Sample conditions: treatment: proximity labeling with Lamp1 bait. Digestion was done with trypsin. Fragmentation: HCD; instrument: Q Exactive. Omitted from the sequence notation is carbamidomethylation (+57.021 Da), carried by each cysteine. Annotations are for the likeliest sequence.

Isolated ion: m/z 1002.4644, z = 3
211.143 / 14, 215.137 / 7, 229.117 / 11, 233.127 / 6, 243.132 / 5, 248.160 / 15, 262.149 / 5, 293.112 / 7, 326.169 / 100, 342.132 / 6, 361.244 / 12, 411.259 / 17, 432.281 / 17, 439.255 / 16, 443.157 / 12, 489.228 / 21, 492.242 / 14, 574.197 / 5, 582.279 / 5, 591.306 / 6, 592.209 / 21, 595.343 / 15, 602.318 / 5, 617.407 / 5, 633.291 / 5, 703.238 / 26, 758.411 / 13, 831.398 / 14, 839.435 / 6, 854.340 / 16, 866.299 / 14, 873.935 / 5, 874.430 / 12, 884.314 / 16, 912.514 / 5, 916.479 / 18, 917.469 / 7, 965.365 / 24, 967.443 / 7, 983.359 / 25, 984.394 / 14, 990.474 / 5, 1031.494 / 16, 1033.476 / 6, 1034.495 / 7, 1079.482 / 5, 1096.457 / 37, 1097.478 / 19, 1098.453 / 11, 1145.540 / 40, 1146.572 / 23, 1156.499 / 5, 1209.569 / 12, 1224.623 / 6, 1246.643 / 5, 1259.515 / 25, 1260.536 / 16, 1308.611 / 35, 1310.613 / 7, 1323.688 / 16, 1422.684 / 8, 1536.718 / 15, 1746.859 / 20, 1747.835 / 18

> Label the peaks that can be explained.
211.14 internal PL; 215.14 internal LT; 229.12 internal LD; 248.16 y(2); 293.11 internal EY; 326.17 internal PLD; 361.24 y(3); 432.28 y(4); 439.26 internal PLDL; 443.16 b(4)-H2O; 574.20 b(5)-H2O; 592.21 b(5); 595.34 y(5); 602.32 internal PLDLY; 703.24 b(6)-H2O; 758.41 y(6); 866.30 b(7)-H2O; 873.94 y(15)++; 884.31 b(7); 916.48 y(8); 965.37 b(8)-H2O; 1031.49 y(9); 1096.46 b(9); 1145.54 y(10); 1259.52 b(10); 1308.61 y(11); 1536.72 y(13); 1746.86 y(15)

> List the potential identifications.
  EPSM(ox)MEYVLYPLDLYNDSAYYALTK (prob. 0.95)
  EPSMM(ox)EYVLYPLDLYNDSAYYALTK (prob. 0.05)
The site of the modification is ambiguous.

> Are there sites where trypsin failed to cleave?
None were missed.